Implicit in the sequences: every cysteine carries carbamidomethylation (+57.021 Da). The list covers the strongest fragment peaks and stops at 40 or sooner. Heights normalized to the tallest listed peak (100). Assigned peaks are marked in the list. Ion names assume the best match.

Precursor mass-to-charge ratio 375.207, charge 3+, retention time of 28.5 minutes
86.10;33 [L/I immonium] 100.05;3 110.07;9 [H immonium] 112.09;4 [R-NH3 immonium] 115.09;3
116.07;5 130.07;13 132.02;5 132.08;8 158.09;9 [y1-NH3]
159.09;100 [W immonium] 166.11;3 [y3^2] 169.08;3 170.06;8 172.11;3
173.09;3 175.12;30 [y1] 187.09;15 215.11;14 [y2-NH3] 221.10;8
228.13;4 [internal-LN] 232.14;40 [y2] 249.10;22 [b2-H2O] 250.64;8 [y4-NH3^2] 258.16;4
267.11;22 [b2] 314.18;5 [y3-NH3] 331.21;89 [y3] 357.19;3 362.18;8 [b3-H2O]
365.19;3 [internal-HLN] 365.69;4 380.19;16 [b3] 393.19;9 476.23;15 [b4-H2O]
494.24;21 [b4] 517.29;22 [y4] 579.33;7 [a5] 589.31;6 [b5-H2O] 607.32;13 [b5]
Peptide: EHLNLWVGR
Confidence in the match: confident
Modifications: none
Share of listed intensity explained: 84%
Backbone bonds with an ion: 7 of 8
Protein match: Short chain amide porin (NITINOP_2921, A0A0S4KUZ2)
Location: 144-152
Neutral mass: 1122.599 Da
Peptide ends: one end was not made by the enzyme
Order not fixed by the main ion series: E1-H2

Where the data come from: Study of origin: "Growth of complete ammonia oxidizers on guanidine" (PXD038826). Material from Candidatus Nitrospira inopinata was analysed. Proteomics of the comammox bacterium Nitrospira inopinata grown on guanidine or ammonium as sole substrate. The design compares protein expression between the two substrate treatments, with replicate cultures. The proteins had been digested by trypsin. Fragmentation was carried out by HCD, with Q Exactive HF as the instrument.